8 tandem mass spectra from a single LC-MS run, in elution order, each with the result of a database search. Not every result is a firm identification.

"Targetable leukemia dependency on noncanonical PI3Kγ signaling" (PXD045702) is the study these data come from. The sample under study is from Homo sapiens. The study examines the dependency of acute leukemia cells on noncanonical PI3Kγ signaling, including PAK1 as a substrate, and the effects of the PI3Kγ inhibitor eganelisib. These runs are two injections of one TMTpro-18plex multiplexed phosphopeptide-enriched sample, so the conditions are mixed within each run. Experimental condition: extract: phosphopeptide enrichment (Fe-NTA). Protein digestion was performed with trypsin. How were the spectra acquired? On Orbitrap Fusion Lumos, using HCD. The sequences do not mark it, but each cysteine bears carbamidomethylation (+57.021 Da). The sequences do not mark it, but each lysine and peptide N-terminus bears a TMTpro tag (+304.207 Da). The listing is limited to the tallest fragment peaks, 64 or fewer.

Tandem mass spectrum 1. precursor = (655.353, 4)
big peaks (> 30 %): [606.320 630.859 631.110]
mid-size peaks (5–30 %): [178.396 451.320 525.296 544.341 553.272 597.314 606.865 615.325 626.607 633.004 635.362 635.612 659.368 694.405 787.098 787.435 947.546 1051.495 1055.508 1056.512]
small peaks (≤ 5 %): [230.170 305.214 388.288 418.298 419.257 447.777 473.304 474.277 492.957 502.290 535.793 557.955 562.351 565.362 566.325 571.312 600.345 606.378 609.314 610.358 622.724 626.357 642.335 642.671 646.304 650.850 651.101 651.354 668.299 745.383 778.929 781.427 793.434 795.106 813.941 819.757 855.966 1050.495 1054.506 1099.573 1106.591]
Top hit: PAAPPRPLDRES[+79.9663]PGVENK
Posterior probability: 0.99
Calculated monoisotopic mass: 2617.3874 Da
Matched peaks:
451.320  y1
565.362  y2
694.405  y3
947.546  y6
474.277  y6^2
473.304  b2
544.341  b3
447.777  b6^2
610.358  b9^2
502.290  b11^3
557.955  b12^3
609.314  b14^3
642.335  b15^3
651.354  y9-98^2
813.941  y12-98^2
787.435  b12-98^2
630.859  p-98^4
650.850  p-18^4
651.101  p-17^4
305.214  whole tag
631.110  p-98^4 isotope
642.671  b15^3 isotope

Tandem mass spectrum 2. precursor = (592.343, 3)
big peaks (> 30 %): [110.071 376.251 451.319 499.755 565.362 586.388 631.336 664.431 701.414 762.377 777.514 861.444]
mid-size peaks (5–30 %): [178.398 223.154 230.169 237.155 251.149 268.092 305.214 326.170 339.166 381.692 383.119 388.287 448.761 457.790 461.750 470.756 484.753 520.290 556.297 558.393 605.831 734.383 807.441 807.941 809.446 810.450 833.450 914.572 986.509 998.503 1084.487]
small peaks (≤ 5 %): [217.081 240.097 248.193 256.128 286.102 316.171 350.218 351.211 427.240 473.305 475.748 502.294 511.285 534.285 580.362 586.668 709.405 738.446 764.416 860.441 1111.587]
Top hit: S[-18.0106]QEMVHLVNK
Posterior probability: 0.85
Alternative assignments: SQE[-18.0106]MVHLVNK [0.05]
The fragments leave the site open.
Calculated monoisotopic mass: 1774.0057 Da
Matched peaks for the leading candidate:
451.319  y1
565.362  y2
664.431  y3
777.514  y4
914.572  y5
457.790  y5^2
502.294  b2
631.336  b3
762.377  b4
861.444  b5
998.503  b6
499.755  b6^2
1111.587  b7
556.297  b7^2
605.831  b8^2
734.383  a4
833.450  a5
586.668  p-17^3
223.154  internal-HL-28
251.149  internal-HL
350.218  internal-VHL
110.071  imm(H)
305.214  whole tag

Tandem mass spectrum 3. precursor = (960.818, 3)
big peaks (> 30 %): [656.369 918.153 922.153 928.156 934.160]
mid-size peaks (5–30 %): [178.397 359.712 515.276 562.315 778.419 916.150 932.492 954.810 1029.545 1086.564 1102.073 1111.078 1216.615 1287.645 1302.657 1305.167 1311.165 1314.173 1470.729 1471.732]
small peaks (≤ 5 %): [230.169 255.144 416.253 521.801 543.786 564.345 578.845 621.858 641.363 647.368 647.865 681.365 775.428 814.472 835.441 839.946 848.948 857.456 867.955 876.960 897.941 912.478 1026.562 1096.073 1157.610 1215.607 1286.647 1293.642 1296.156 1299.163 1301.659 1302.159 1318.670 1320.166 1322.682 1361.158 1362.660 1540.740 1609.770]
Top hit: AADRLPNLSS[+79.9663]PSAEGPPGPPSGPAPR as its M+1 isotope
Posterior probability: 0.95
Calculated monoisotopic mass: 2878.4299 Da
Matched peaks:
681.365  y7
778.419  y8
835.441  y9
932.492  y10
1029.545  y11
515.276  y11^2
1086.564  y12
543.786  y12^2
1215.607  y13
1286.647  y14
1470.729  y16
562.315  b3
359.712  b4^2
416.253  b5^2
521.801  b7^2
621.858  b9^2
255.144  y2-17
814.472  b5-17
656.369  b10-98^2
876.960  b15-98^2
954.810  p-17^3
1216.615  y13 isotope
1287.645  y14 isotope
1471.732  y16 isotope

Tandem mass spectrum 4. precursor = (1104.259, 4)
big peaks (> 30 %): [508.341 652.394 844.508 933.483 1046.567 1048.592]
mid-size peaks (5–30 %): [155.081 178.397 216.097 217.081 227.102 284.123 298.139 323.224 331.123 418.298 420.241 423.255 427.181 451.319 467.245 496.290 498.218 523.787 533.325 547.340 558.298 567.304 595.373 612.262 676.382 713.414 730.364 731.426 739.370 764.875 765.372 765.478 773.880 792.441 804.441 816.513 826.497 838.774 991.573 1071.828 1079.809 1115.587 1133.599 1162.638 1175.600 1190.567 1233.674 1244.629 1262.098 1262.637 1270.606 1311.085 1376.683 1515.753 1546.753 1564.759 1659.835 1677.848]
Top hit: IEEQELSENTSLPAEEANGS[+79.9663]LS[+79.9663]EEEANGPELGSGK as its M+1 isotope
Posterior probability: 0.65
Alternative assignments: IEEQELSENTS[+79.9663]LPAEEANGS[+79.9663]LSEEEANGPELGSGK as its M+1 isotope [0.10]; IEEQELSENTSLPAEEAN[+0.9840]GS[+79.9663]LS[+79.9663]EEEANGPELGSGK [0.10]; IEEQELSENTS[+79.9663]LPAEEANGSLS[+79.9663]EEEANGPELGSGK as its M+1 isotope [0.05]
Matched peaks for the leading candidate:
451.319  y1
508.341  y2
595.373  y3
652.394  y4
765.478  y5
991.573  y7
496.290  y7^2
1048.592  y8
1162.638  y9
1233.674  y10
418.298  b1
547.340  b2
676.382  b3
804.441  b4
933.483  b5
1046.567  b6
1133.599  b7
1262.637  b8
1376.683  b9
1564.759  b11
1677.848  b12
1115.587  b7-18
1244.629  b8-18
1546.753  b11-18
1659.835  b12-18
155.081  internal-GP
216.097  internal-NT
217.081  internal-SE
227.102  internal-PE
284.123  internal-GPE
298.139  internal-PAE
331.123  internal-SEN
427.181  internal-PAEE
498.218  internal-PAEEA
612.262  internal-PAEEAN

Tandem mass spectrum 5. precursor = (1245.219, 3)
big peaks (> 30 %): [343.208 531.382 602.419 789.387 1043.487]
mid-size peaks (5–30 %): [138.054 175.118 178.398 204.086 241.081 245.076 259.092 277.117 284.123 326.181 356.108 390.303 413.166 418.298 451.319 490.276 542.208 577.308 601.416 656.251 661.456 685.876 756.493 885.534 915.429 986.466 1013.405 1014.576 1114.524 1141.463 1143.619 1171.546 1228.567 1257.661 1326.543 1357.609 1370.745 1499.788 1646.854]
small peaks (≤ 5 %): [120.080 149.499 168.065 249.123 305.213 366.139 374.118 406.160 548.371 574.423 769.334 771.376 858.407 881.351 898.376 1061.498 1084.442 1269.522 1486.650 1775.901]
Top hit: ILAPGEEENLEFEEDEEEGGAGAGS[+79.9663]PDSFPAR as its M+1 isotope
Posterior probability: 0.99
Calculated monoisotopic mass: 3731.6324 Da
Matched peaks:
175.118  y1
343.208  y3
490.276  y4
577.308  y5
789.387  y7
1013.405  y9
1084.442  y10
1141.463  y11
1269.522  y13
1326.543  y14
418.298  b1
531.382  b2
602.419  b3
756.493  b5
885.534  b6
1014.576  b7
1143.619  b8
1257.661  b9
1370.745  b10
1499.788  b11
1646.854  b12
1775.901  b13
326.181  y3-17
771.376  y7-18
858.407  y8-98
915.429  y9-98
986.466  y10-98
1043.487  y11-98
1114.524  y12-98
1171.546  y13-98
1228.567  y14-98
1357.609  y15-98
1486.650  y16-98
390.303  a1
574.423  a3
241.081  internal-EE-18
245.076  internal-ED
249.123  internal-EF-28
259.092  internal-EE
277.117  internal-EF
284.123  internal-PGE
356.108  internal-EED-18
374.118  internal-EED
406.160  internal-EFE
413.166  internal-PGEE
542.208  internal-PGEEE
656.251  internal-PGEEEN
120.080  imm(F)
305.213  whole tag

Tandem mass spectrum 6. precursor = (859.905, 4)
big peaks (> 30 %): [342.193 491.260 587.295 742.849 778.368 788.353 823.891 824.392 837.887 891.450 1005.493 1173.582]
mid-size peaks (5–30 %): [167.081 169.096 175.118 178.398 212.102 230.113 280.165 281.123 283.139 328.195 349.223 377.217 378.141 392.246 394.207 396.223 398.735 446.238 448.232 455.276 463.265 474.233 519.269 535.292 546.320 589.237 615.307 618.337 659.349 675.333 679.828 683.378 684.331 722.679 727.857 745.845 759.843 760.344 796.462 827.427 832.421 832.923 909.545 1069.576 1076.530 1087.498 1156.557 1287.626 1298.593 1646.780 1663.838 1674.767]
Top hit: SPGHILCCECGVPIS[+79.9663]PNPANICVACLR as its M+1 isotope
Posterior probability: 0.99
Calculated monoisotopic mass: 3434.5752 Da
Matched peaks:
175.118  y1
448.232  y3
519.269  y4
618.337  y5
778.368  y6
891.450  y7
1005.493  y8
1076.530  y9
1173.582  y10
587.295  y10^2
1287.626  y11
392.246  b1
546.320  b3
683.378  b4
342.193  b4^2
796.462  b5
398.735  b5^2
909.545  b6
455.276  b6^2
1069.576  b7
535.292  b7^2
615.307  b8^2
679.828  b9^2
759.843  b10^2
788.353  b11^2
1674.767  b12
837.887  b12^2
1156.557  y10-17
684.331  y12-17^2
1663.838  y15-98
832.421  y15-98^2
1646.780  a12
169.096  internal-PA
212.102  internal-PN
283.139  internal-NPA
378.141  internal-PIS[+79.9663]
396.223  internal-PANI
589.237  internal-PIS[+79.9663]PN
760.344  b10^2 isotope
832.923  y15-98^2 isotope

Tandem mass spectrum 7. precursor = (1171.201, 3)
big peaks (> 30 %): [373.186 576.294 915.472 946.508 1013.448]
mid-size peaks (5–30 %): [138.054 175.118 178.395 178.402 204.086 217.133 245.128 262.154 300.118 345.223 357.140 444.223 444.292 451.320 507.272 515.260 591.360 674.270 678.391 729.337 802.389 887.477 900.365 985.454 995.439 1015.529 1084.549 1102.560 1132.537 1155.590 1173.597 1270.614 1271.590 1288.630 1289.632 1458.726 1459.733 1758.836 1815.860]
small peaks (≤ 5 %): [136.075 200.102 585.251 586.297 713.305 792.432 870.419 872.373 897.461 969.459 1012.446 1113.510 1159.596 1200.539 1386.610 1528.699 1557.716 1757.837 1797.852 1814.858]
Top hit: SDS[+79.9663]PEIPFQAAAGPSDGLDASS[+79.9663]PGNSFVGLR as its M+1 isotope
Posterior probability: 0.98
Calculated monoisotopic mass: 3509.5714 Da
Matched peaks:
175.118  y1
345.223  y3
444.292  y4
591.360  y5
678.391  y6
792.432  y7
946.508  y9
1113.510  y10
1200.539  y11
1386.610  y13
507.272  b2
674.270  b3
900.365  b5
1013.448  b6
1015.529  y10-98
1102.560  y11-98
1173.597  y12-98
1288.630  y13-98
1458.726  y15-98
1757.837  y18-98
1814.858  y19-98
576.294  b3-98
802.389  b5-98
915.472  b6-98
995.439  b6-18
1159.596  b8-98
872.373  a5
985.454  a6
200.102  internal-QA
217.133  internal-PF-28
245.128  internal-PF
300.118  internal-PSD
357.140  internal-GPSD
373.186  internal-PFQ
444.223  internal-PFQA
515.260  internal-PFQAA
585.251  internal-PSDGLD
586.297  internal-PFQAAA
1289.632  y13-98 isotope
1459.733  y15-98 isotope
1758.836  y18-98 isotope
1815.860  y19-98 isotope

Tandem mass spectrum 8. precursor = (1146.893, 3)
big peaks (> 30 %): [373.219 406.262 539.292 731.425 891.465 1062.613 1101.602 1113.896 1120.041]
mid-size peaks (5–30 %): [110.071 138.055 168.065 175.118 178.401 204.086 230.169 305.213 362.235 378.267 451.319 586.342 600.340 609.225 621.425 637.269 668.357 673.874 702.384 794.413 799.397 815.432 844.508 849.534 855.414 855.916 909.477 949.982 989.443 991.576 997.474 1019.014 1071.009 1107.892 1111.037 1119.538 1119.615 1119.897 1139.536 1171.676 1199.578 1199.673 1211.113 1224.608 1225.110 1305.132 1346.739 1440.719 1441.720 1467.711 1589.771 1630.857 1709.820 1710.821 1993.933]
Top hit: TPLDLFAHFGPEPGDHSDPLPPSAPS[+79.9663]PTR as its M+2 isotope
Posterior probability: 0.99
Calculated monoisotopic mass: 3435.6461 Da
Matched peaks:
175.118  y1
373.219  y3
637.269  y5
989.443  y9
1199.578  y11
406.262  b1
731.425  b4
844.508  b5
991.576  b6
1062.613  b7
1199.673  b8
600.340  b8^2
1346.739  b9
673.874  b9^2
702.384  b10^2
815.432  b12^2
949.982  b15^2
1119.538  b18^2
1224.608  b20^2
539.292  y5-98
794.413  y8-98
891.465  y9-98
1101.602  y11-98
1440.719  y14-98
1709.820  y17-98
855.414  y17-98^2
378.267  a1
1171.676  a8
609.225  internal-PGDHSD
110.071  imm(H)
305.213  whole tag
855.916  y17-98^2 isotope
1120.041  b18^2 isotope
1225.110  b20^2 isotope
1441.720  y14-98 isotope
1710.821  y17-98 isotope